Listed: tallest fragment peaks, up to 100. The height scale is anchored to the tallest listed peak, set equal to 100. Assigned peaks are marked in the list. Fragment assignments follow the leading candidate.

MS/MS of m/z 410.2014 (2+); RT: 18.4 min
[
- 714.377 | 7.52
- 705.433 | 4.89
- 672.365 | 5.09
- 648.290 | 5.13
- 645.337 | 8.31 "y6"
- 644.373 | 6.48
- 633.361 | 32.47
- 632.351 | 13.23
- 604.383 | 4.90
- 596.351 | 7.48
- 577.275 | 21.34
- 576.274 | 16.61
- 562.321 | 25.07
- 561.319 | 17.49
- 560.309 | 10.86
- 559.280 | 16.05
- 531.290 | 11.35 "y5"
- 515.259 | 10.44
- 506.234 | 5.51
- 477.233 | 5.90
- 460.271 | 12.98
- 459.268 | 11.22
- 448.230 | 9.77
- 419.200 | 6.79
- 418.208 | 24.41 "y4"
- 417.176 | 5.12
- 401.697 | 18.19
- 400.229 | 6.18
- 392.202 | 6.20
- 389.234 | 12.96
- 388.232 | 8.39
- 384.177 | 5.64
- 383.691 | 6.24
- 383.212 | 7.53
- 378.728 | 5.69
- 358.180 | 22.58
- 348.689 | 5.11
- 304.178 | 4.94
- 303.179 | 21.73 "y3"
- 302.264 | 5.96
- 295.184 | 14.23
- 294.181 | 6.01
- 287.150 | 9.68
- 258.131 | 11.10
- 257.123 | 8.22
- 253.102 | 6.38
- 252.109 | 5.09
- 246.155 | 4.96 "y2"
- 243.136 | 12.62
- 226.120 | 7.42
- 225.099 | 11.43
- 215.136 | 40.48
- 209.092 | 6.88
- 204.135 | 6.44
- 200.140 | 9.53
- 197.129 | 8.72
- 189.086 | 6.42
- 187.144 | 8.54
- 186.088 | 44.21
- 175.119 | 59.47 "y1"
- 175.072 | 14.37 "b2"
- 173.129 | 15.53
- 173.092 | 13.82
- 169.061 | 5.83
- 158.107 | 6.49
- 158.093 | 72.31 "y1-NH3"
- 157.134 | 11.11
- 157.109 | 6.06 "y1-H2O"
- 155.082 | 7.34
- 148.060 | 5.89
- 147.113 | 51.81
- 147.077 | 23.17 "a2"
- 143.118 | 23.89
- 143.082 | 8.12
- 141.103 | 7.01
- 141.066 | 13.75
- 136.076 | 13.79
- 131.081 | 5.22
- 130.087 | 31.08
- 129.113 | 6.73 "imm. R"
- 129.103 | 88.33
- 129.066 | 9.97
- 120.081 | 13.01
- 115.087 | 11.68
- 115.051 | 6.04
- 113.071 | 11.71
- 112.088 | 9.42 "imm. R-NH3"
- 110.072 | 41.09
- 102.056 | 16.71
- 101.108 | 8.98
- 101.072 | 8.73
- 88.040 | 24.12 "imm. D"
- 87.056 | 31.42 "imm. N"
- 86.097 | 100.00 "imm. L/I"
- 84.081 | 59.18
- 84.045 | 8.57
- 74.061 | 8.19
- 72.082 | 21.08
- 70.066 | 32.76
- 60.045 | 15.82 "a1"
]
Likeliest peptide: SSNIDGAR [99%]
Modifications: none; Molecular formula: C31H54N12O14; Mass error: +0.0 ppm; Intensity explained: 27%; Bonds covered: 6 of 7; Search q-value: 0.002; Source protein: Serine hydroxymethyltransferase (SHMT2, D8LUA3); Protein positions: 368-375; Species: Ectocarpus siliculosus

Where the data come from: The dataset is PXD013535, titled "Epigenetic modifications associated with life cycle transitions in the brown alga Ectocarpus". Species sampled: Ectocarpus siliculosus. Experimental condition: strain: Ec32; material: histones from isolated nuclei; extract: acid-extracted histones, SDS-PAGE gel band, protease digest. Protease: trypsin. Tandem mass spectra were obtained on Q Exactive HF-X by means of HCD fragmentation.